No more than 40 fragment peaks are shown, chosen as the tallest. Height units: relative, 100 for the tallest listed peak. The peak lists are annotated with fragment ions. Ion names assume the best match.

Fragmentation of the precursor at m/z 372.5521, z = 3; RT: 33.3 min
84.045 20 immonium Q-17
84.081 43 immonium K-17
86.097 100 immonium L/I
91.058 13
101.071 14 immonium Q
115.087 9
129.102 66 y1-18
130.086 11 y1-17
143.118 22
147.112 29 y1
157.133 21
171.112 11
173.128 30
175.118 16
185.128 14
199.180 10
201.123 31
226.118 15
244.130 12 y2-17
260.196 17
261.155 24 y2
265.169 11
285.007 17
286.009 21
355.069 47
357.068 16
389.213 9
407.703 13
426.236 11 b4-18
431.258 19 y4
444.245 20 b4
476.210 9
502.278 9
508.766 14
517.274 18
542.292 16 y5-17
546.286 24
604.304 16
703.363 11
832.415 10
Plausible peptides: {"SDKLIQAVNK": "high"}
Modified residues: none
Protein: DNA-protecting protein, ferritin (BATR1942_13110, A0ABN3ZCV6)
Observed mass: 1114.634 Da
Order not fixed by the main ion series: S1-L4, I5-Q6, A7-V8

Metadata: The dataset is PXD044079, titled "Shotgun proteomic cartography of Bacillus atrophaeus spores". The origin of the sample is Bacillus atrophaeus ATCC 9372. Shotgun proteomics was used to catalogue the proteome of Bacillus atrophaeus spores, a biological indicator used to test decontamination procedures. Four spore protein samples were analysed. Protein digestion was performed with trypsin. MS/MS acquired on Q Exactive HF.